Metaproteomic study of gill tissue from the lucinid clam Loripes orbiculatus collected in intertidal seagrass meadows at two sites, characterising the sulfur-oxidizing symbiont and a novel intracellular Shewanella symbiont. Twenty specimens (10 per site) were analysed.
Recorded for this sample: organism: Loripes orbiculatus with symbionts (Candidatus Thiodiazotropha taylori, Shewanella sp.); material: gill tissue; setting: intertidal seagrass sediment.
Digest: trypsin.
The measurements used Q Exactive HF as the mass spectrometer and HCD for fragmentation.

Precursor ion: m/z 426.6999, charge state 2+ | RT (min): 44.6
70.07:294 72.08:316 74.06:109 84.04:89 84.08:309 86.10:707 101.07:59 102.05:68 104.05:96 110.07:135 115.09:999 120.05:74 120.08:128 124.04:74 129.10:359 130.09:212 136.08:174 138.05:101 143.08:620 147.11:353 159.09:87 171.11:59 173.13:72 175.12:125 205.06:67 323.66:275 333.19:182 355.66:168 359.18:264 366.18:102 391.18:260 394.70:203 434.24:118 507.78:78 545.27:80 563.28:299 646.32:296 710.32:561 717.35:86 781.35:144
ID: AAM(ox)ETWK
How sure: 0.99
Other possibilities: nothing close
Modifications: oxidation on M3
Elemental formula: C37H57N9O12S
Calculated mass: 851.3847 Da
Mass error: +0.6 ppm
Matched intensity: 71%
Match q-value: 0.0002
Neutral mass: 851.385 Da
Assignments:
- immonium T, 74.06
- immonium E-H2O, 84.04
- immonium K-NH3, 84.08
- immonium E, 102.05
- immonium M, 104.05
- a2, 115.09
- y1-H2O, 129.10
- y1-NH3, 130.09
- b2, 143.08
- y1, 147.11
- immonium W, 159.09
- y5-CH4SO(2+), 323.66
- y2, 333.19
- y5(2+), 355.66
- y6-CH4SO(2+), 359.18
- y6(2+), 391.18
- precursor-CH4SO(2+), 394.70
- y3, 434.24
- y4-H2O, 545.27
- y4, 563.28
- y5-CH4SO, 646.32
- y5, 710.32
- y6-CH4SO, 717.35
- y6, 781.35